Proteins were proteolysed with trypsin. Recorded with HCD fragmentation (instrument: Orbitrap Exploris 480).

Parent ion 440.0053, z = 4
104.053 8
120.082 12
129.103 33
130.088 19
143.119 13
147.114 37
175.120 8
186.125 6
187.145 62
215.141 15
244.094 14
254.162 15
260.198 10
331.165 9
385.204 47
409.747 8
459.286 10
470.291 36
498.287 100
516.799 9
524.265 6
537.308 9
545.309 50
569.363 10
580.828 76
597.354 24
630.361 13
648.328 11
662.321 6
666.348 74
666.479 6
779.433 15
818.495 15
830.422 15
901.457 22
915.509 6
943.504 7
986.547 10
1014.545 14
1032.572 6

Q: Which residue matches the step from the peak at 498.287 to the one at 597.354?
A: A residue mass of 99.068, that of valine (V), matches the observed gap of 99.067.

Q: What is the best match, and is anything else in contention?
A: RPMLVAGDVYRPAAIK (99%)

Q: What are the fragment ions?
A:
  104.053 immonium M
  129.103 y1-H2O
  130.088 y1-NH3
  147.114 y1
  244.094 internal AGD
  254.162 b2
  260.198 y2
  385.204 b3
  409.747 y7++
  459.286 y8++
  470.291 a4
  498.287 b4
  516.799 y9++
  545.309 y10++
  569.363 a5
  580.828 y11++
  597.354 b5
  630.361 y12++
  818.495 y7

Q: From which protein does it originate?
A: Signal recognition particle protein (ffh, A0A1M6KU80, Desulfofundulus thermosubterraneus), residues 122 to 137.

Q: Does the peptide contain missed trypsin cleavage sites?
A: No missed sites.

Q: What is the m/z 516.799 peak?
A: What appears at m/z 516.799 is y9++, namely the last 9 residues (DVYRPAAIK), charge 2+.

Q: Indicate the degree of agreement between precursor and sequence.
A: Calc. m/z 440.0027, error +5.9 ppm.